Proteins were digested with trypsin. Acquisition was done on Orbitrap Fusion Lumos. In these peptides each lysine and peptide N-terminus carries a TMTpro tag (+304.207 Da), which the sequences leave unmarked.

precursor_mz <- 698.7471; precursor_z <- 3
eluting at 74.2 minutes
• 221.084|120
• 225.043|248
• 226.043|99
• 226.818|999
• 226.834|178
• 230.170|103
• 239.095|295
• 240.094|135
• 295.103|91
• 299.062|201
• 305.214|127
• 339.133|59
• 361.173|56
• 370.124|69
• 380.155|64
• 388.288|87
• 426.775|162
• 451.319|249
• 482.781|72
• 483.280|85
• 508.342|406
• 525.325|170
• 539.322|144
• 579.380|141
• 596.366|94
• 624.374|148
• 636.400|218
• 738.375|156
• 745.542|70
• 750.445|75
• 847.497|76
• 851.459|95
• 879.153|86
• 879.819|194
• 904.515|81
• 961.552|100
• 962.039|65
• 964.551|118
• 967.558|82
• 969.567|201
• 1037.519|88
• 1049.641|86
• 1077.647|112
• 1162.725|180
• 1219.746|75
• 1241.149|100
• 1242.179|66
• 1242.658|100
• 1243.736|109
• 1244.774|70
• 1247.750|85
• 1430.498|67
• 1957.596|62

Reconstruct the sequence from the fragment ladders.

The neutral mass of the precursor (m/z 698.7471, 3+) is 2093.219 Da.

The y ions, taken from the C-terminus, build up from water plus a proton (19.018):
y1 451.319: +432.301 = K(+304.21)
y2 508.342: +57.023 = G
y3 579.380: +71.038 = A
y4 636.400: +57.020 = G
y5 750.445: +114.045 = N
y6 847.497: +97.052 = P
y7 904.515: +57.018 = G
Step from the last y ion to MH+: 1189.71 = a gap, not read here

b series, reading in from the N-terminus, initial value a proton (1.007):
b? 964.551: +963.544 = a gap, not read here
b? 1077.647: +113.096 = L/I
b? 1247.750: +170.103 = tentatively A + V, or G + L/I, order unknown

The complement of y 904.515 lies 113.07 from b 1077.647: L/I

So far the sequence reads {963.544}LLGPNGAGK, with masses in place of the unread parts. Each L may be isoleucine.

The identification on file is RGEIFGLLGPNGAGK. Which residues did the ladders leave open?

Gap 963.544 -> (tmtpro)-RGEIFG (963.546)
Peptide mass: 2093.224 Da (calculated).

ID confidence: very high, 99%
Fragment ions: 451.319 (y1), 508.342 (y2), 579.380 (y3), 636.400 (y4), 750.445 (y5), 847.497 (y6), 904.515 (y7), 964.551 (b6), 482.781 (b6(2+)), 1077.647 (b7), 539.322 (b7(2+)), 1247.750 (b9), 624.374 (b9(2+)), 1049.641 (a7), 1219.746 (a9), 305.214 (tag ion), 483.280 (b6(2+) iso1)